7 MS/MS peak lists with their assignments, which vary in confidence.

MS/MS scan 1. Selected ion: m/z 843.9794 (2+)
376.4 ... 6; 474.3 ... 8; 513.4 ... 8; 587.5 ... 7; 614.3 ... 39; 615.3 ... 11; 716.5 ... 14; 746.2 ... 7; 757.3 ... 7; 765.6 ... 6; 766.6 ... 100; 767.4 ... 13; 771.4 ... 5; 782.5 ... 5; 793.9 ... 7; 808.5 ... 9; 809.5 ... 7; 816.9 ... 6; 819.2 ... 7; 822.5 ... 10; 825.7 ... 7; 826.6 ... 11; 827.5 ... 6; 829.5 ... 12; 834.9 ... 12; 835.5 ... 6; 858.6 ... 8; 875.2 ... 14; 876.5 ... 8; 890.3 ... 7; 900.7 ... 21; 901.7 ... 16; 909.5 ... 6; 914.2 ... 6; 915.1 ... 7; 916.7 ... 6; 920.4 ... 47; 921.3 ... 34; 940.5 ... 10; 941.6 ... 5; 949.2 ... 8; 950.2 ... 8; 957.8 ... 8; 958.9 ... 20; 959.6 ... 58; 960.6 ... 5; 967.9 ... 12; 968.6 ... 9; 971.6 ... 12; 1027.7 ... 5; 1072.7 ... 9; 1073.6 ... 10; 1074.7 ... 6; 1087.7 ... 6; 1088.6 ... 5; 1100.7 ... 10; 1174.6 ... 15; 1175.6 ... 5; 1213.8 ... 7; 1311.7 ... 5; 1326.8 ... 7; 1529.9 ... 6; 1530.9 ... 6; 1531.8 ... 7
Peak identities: 376.4 -> y1 | 474.3 -> b2 | 513.4 -> y2 | 587.5 -> b3 | 716.5 -> b4 | 771.4 -> y4 | 829.5 -> b5 | 834.9 -> parent-H2O(2+) | 858.6 -> y5 | 916.7 -> b6 | 971.6 -> y6 | 1027.7 -> b7-H2O | 1100.7 -> y7 | 1174.6 -> b8 | 1175.6 -> b8 13C | 1213.8 -> y8 | 1311.7 -> b9 | 1326.8 -> y9
Ranked matches:
  [TMT6plex]-MLLELSEEHK[TMT6plex], probability 90%
Modified residues: a TMT 6/10/11-plex tag on the N-terminus and a TMT 6/10/11-plex tag on K10
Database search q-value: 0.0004
Measured neutral mass: 1685.944 Da
Order taken from the database: none

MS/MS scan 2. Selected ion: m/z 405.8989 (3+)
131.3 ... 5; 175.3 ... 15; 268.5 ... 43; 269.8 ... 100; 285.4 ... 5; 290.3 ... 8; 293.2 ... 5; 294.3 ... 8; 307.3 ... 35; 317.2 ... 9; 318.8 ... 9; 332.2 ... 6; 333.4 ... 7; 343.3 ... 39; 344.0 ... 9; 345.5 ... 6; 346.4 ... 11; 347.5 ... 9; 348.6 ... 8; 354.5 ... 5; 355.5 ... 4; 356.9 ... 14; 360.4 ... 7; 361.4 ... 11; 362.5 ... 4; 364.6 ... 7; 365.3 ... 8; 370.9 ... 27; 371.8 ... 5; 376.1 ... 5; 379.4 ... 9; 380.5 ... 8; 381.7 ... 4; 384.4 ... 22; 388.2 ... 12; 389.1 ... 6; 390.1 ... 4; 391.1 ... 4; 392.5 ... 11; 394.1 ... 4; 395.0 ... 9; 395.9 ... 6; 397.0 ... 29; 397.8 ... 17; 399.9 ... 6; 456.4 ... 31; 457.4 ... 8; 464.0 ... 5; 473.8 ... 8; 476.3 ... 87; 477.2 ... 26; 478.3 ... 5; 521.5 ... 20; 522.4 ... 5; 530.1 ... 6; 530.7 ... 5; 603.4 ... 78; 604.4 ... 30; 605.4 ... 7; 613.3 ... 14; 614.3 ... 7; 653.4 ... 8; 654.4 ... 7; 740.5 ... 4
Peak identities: 175.3 -> y1 | 290.3 -> y2 | 307.3 -> y4(2+) | 343.3 -> b1 | 370.9 -> b4(2+) | 456.4 -> b2 | 457.4 -> b2 13C | 476.3 -> y3 | 477.2 -> y3 13C | 521.5 -> b6(2+) | 603.4 -> b3 | 604.4 -> b3 13C | 613.3 -> y4 | 614.3 -> y4 13C | 740.5 -> b4
Ranked matches:
  [TMT6plex]-LIFHWDR, probability 99%
Modified residues: a TMT 6/10/11-plex tag on the N-terminus
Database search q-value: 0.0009
Measured neutral mass: 1214.675 Da
Order taken from the database: none

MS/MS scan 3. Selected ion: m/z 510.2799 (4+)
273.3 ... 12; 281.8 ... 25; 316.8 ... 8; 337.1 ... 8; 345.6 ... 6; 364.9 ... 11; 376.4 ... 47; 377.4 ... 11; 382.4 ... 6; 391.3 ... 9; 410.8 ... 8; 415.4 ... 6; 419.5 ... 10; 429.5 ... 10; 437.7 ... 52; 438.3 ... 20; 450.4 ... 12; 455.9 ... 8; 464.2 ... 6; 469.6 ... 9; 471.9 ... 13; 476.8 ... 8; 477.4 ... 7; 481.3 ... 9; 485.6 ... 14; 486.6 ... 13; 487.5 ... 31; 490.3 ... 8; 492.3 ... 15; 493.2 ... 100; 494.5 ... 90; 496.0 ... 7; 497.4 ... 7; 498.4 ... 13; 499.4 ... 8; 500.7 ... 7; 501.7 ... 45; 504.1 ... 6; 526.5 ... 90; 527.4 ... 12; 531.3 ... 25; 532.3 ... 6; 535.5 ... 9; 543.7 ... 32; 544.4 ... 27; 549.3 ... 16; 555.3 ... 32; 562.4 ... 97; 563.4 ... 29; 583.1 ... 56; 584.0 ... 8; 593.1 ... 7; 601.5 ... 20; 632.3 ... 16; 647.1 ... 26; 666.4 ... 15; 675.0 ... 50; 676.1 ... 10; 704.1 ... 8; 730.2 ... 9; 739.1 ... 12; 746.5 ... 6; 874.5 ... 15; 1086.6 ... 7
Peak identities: 281.8 -> y2(2+) | 316.8 -> b4(2+) | 376.4 -> y1 | 377.4 -> y1 13C | 419.5 -> y4(2+) | 437.7 -> b6(2+) | 476.8 -> y5(2+) | 494.5 -> b7(2+) | 526.5 -> y6(2+) | 531.3 -> b3 | 532.3 -> b3 13C | 543.7 -> b8(2+) | 562.4 -> y2 | 563.4 -> y2 13C | 583.1 -> y7(2+) | 601.5 -> b9(2+) | 632.3 -> b4 | 647.1 -> y8(2+) | 675.0 -> b10(2+) | 704.1 -> y9(2+) | 730.2 -> b11-H2O(2+) | 739.1 -> b11(2+) | 746.5 -> b5 | 874.5 -> b6 | 1086.6 -> b8
Ranked matches:
  [TMT6plex]-SDVTNQLVDFQWK[TMT6plex], probability 99%
Modified residues: a TMT 6/10/11-plex tag on the N-terminus and a TMT 6/10/11-plex tag on K13
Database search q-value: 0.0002
Measured neutral mass: 2037.090 Da
Order taken from the database: S1-V3

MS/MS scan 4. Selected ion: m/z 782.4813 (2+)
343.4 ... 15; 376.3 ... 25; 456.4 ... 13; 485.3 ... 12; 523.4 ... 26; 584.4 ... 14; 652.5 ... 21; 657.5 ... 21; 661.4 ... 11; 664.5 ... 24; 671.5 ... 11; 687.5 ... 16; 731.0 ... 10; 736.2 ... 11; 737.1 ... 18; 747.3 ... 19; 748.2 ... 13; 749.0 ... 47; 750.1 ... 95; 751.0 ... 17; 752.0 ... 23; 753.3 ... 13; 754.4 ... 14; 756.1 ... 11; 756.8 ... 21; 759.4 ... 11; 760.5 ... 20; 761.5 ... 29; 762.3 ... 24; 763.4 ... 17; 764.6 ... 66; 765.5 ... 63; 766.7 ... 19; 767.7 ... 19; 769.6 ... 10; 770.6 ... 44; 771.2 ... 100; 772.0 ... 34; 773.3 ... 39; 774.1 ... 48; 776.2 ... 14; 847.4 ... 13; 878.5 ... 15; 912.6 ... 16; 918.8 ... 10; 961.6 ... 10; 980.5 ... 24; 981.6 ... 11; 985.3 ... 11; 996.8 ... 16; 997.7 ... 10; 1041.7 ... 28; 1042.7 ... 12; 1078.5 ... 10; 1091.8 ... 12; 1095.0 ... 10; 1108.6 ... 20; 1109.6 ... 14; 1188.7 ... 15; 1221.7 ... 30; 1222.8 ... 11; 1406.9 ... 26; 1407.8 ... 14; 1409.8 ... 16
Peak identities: 343.4 -> b1 | 376.3 -> y1 | 456.4 -> b2 | 523.4 -> y2 | 584.4 -> b3 | 652.5 -> y3 | 671.5 -> b4 | 773.3 -> parent-H2O(2+) | 912.6 -> b6 | 980.5 -> y6 | 981.6 -> y6 13C | 1041.7 -> b7 | 1042.7 -> b7 13C | 1108.6 -> y7 | 1109.6 -> y7 13C | 1188.7 -> b8 | 1221.7 -> y8 | 1222.8 -> y8 13C
Ranked matches:
  [TMT6plex]-LIQSLQEFK[TMT6plex], probability 99%
Modified residues: a TMT 6/10/11-plex tag on the N-terminus and a TMT 6/10/11-plex tag on K9
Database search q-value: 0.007
Measured neutral mass: 1562.948 Da
Order taken from the database: L5-Q6

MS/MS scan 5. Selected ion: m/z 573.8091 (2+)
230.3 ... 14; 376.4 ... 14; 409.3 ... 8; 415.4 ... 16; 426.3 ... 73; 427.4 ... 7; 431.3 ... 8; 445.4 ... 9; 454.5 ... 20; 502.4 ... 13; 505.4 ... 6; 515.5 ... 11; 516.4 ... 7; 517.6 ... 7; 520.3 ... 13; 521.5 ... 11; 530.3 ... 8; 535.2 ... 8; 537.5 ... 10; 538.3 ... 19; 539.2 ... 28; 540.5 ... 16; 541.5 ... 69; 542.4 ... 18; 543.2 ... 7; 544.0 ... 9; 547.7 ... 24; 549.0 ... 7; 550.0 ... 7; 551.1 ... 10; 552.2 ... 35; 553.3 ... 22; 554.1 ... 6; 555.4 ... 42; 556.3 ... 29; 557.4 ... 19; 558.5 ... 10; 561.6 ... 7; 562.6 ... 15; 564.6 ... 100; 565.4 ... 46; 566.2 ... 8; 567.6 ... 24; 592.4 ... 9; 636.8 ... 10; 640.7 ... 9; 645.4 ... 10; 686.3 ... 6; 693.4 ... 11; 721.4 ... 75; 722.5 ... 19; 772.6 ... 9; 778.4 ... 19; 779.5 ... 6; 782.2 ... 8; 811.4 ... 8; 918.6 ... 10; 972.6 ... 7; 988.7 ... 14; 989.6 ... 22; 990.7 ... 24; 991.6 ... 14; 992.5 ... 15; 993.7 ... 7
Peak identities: 409.3 -> y4-NH3 | 426.3 -> y4 | 445.4 -> b2 | 538.3 -> y5-NH3 | 555.4 -> y5 | 592.4 -> b3 | 721.4 -> b4 | 722.5 -> b4 13C | 778.4 -> b5 | 779.5 -> b5 13C | 972.6 -> b7
Ranked matches:
  [TMT6plex]-TNFEGPPR, probability 98%
Modified residues: a TMT 6/10/11-plex tag on the N-terminus
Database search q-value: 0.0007
Measured neutral mass: 1145.604 Da
Order taken from the database: T1-N2

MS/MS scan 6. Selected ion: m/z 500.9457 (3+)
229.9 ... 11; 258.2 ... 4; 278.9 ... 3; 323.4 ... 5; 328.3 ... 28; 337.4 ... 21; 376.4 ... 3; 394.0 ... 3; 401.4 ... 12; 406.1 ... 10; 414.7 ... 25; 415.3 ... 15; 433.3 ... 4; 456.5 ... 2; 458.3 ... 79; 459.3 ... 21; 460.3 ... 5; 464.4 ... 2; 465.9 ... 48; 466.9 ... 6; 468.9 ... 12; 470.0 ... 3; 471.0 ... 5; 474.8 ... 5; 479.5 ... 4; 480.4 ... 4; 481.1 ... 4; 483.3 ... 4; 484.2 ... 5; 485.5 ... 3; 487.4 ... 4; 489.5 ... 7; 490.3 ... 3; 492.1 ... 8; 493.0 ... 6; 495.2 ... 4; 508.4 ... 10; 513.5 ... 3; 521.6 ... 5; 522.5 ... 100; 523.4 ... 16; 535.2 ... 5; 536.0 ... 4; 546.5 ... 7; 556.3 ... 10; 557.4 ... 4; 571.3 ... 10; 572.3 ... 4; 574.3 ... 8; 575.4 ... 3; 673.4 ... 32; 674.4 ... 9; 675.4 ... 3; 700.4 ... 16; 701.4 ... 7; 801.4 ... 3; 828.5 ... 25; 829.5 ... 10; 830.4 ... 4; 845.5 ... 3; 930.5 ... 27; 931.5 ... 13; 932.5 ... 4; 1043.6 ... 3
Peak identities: 376.4 -> y1 | 401.4 -> y4(2+) | 465.9 -> y5(2+) | 522.5 -> y6(2+) | 571.3 -> b3 | 572.3 -> b3 13C | 700.4 -> b4 | 701.4 -> b4 13C | 801.4 -> y4 | 845.5 -> b5-H2O | 930.5 -> y5 | 931.5 -> y5 13C
Ranked matches:
  [TMT6plex]-RANEYDFK[TMT6plex], probability 75%
Measured neutral mass: 1499.815 Da

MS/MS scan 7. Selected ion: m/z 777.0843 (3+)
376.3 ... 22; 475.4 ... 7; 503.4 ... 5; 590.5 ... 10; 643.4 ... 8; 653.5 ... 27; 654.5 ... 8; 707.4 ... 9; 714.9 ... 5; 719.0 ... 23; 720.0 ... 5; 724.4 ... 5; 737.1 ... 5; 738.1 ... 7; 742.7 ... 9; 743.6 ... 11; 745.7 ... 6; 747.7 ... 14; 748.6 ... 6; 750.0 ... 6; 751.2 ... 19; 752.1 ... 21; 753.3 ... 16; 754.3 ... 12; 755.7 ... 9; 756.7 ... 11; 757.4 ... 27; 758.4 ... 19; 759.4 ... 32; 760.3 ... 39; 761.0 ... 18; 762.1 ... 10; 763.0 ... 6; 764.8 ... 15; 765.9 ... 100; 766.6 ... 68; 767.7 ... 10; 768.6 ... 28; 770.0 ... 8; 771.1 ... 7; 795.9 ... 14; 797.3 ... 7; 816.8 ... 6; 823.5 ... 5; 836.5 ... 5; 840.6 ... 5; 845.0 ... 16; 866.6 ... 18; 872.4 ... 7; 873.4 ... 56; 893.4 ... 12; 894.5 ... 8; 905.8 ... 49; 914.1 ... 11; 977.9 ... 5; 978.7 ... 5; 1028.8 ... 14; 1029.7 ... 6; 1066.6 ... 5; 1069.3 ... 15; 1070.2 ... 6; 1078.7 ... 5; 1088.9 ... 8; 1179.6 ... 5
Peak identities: 503.4 -> y4 | 590.5 -> b8(2+) | 653.5 -> b3 or b10-H2O(2+) | 707.4 -> y6 | 719.0 -> b11(2+) | 747.7 -> b12(2+) | 836.5 -> y7 | 840.6 -> b14(2+) | 893.4 -> y8 | 894.5 -> y8 13C | 914.1 -> b15(2+) | 1028.8 -> b17(2+) | 1066.6 -> b7 | 1069.3 -> b18-H2O(2+) | 1179.6 -> b8
Ranked matches:
  [TMT6plex]-IYFGEVQLSGLGEGFQTVR, probability 90%
Modified residues: a TMT 6/10/11-plex tag on the N-terminus
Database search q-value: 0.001
Measured neutral mass: 2328.231 Da
Order taken from the database: I1-Q7, S9-L11, Q16-T17, V18-R19

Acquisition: The sample was obtained from Homo sapiens. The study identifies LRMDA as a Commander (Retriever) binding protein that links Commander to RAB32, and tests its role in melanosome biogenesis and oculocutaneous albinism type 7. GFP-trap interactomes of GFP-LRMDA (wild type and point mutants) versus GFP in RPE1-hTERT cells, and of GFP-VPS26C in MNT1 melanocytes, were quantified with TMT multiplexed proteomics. The sample: material: GFP-trap pulldown from cultured cells; treatment: GFP-trap pull-down; method: TMT 10plex, high-pH fractionated, SPS-MS3, Proteome Discoverer result file. Proteolysis was carried out with trypsin. The experiment used CID for fragmentation. Expect fragment mass errors of up to 0.5 m/z.